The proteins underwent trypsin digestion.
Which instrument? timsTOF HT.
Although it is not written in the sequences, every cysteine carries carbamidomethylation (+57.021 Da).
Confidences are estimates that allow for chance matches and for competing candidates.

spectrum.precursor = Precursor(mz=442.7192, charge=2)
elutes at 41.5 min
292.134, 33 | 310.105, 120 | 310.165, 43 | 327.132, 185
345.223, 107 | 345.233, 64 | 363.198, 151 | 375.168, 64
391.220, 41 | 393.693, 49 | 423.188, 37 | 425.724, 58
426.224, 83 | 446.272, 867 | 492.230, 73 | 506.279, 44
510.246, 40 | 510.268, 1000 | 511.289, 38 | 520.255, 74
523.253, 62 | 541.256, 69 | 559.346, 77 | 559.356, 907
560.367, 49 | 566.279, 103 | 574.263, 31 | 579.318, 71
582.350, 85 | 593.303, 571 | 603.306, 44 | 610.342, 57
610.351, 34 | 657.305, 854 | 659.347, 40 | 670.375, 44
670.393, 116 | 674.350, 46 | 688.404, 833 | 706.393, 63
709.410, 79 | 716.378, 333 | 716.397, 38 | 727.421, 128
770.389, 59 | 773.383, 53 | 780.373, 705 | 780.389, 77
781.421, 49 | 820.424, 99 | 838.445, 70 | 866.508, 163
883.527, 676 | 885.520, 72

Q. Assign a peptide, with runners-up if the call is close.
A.
* NLM(ox)FSTR, 95%

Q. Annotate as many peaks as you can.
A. y3 = 363.198; b3 = 375.168; y4 = 510.268; y5-CH4SO = 593.303; y5 = 657.305; y6-CH4SO = 706.393; y6 = 770.389

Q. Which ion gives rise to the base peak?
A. m/z 510.268 corresponds to y4, i.e. the last 4 residues (FSTR), charge 1+.

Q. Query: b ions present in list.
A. b3.

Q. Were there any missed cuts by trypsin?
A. None were missed.